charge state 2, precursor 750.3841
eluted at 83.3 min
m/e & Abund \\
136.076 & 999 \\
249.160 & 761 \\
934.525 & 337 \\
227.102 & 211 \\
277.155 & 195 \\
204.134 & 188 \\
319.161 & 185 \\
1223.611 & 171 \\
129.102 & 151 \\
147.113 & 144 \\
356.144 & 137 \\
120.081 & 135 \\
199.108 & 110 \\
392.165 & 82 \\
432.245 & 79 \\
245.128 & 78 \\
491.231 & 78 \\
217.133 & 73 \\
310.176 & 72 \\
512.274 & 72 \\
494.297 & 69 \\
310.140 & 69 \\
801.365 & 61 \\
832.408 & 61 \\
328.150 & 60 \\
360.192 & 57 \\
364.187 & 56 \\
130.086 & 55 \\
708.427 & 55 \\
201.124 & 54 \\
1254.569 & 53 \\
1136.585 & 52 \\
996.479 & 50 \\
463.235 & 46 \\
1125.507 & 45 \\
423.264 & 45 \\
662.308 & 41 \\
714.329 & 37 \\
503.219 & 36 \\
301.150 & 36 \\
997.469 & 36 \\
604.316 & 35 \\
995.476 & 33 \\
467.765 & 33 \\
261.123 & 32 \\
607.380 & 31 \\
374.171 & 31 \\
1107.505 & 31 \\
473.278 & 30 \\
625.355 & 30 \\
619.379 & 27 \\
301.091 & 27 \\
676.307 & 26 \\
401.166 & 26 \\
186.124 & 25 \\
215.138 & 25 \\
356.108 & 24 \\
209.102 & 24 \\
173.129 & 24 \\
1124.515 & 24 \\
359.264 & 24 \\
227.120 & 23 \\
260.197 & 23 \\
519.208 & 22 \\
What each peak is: {"y1 +K": 147.11, "y2 +Y": 310.18, "y3 +L": 423.26, "y4 +A": 494.30, "y5 +L": 607.38, "y6 +T": 708.43, "y8 +PE": 934.53, "y8++": 467.77, "y10 +SD": 1136.59, "y11 +S": 1223.61, "b2 +YL": 277.16, "b3 +S": 364.19, "y1-H2O": 129.10, "y1-NH3": 130.09, "a2": 249.16, "internal LS-CO": 173.13, "internal PE-CO": 199.11, "internal LS": 201.12, "internal TL": 215.14, "internal PE": 227.10, "internal PET-H2O": 310.14, "internal PET": 328.15, "internal PETLA": 512.27, "internal PETLAL": 625.36, "imm Y": 136.08}
Call: YLSSDPETLALYK
Certainty: 99%
Alternative assignments: none
Mods: none
Chemical formula: C69H106N14O23
Calculated monoisotopic mass: 1498.7555 Da
Mass error: -1.3 ppm
Backbone bonds with an ion: 9 of 12
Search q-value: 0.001
Stretches of unproven order: Y1-L2, S4-D5, P6-E7

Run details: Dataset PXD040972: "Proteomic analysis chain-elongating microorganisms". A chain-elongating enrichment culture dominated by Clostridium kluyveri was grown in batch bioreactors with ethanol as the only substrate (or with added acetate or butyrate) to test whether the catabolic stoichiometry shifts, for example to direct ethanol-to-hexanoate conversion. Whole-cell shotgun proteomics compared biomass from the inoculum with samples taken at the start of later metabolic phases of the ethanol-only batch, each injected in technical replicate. Sample details: organism: Clostridium kluyveri-dominated enrichment culture; material: cell pellet; medium: mineral medium. Protein digestion was performed with trypsin. Mass spectrometer: Q Exactive. Fragmentation method: HCD.